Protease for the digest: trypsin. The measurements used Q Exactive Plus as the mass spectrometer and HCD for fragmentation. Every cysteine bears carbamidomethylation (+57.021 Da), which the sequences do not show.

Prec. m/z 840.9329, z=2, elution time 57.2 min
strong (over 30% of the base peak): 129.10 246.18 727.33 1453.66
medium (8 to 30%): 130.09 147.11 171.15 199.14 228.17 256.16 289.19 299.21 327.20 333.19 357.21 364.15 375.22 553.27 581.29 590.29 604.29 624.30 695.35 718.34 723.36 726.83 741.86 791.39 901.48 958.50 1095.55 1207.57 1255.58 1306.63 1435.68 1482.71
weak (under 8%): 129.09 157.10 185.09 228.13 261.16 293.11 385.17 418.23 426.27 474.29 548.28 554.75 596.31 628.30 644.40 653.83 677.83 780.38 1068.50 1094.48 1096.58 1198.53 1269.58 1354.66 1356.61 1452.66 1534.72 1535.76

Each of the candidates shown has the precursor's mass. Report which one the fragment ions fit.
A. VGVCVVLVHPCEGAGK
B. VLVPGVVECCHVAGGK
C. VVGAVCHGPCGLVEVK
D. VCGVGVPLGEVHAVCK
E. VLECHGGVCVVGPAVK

Answer: C

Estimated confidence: high
Assigned peaks: y1-H2O 129.10 | y1-NH3 130.09 | y1 147.11 | internal-VG 157.10 | a2 171.15 | b2 199.14 | internal-VGA 228.13 | a3 228.17 | y2 246.18 | b3 256.16 | a4 299.21 | b4 327.20 | y3-H2O 357.21 | y3 375.22 | b5 426.27 | y4 474.29 | y10^2+ 548.28 | b12^2+ 604.29 | y11^2+ 628.30 | y6 644.40 | b13^2+ 653.83 | y12^2+ 677.83 | b14^2+ 718.34 | b7 723.36 | y14^2+ 741.86 | b8 780.38 | y15^2+ 791.39 | y8 901.48 | y9 958.50 | b11 1094.48 | y10 1095.55 | b12 1207.57 | y11 1255.58 | b13 1306.63 | y12 1354.66 | b14 1435.68 | y14 1482.71 | b15 1534.72